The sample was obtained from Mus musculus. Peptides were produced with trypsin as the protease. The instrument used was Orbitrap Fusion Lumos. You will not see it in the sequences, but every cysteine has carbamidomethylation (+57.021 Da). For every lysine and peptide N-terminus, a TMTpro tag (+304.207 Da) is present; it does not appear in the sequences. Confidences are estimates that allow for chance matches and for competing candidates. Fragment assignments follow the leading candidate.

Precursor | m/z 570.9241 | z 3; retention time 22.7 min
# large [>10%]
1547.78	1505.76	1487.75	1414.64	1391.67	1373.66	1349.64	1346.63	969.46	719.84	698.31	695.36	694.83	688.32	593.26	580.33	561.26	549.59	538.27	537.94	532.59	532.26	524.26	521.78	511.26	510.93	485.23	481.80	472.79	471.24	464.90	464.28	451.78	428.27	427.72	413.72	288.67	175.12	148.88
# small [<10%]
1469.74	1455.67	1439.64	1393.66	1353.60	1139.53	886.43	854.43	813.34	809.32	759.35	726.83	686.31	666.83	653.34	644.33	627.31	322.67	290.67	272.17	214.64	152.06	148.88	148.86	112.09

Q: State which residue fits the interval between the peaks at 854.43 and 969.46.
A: Gap: 115.03 | Match: aspartate (D) | Residue mass: 115.03

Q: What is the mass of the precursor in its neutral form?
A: 1709.750 Da, where the mass equals 3 times (m/z − 1.00728).

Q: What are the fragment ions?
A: 175.12 -> y1, 428.27 -> y3, 214.64 -> y3(2+), 288.67 -> b2(2+), 854.43 -> b4, 427.72 -> b4(2+), 969.46 -> b5, 485.23 -> b5(2+), 644.33 -> y5-H3PO4, 322.67 -> y5-H3PO4(2+), 759.35 -> y6-H3PO4, 593.26 -> b7-H3PO4(2+), 719.84 -> b9-H3PO4(2+), 538.27 -> prec-H3PO4(3+), 549.59 -> prec-CH4SO(3+), 112.09 -> immonium R-NH3

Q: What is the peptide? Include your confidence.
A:
1) RDYDDM[+15.9949]S[+79.9663]PRR (0.99)

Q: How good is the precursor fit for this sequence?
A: The deviation from the calculated m/z of 570.9245 is -0.7 ppm.

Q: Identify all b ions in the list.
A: b2, b4 and b5.

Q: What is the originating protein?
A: Heterogeneous nuclear ribonucleoprotein K (Hnrnpk, P61979), residues 278 to 287.

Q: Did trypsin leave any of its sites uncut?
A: No cut occurred after R1 and R9, so the count is 2.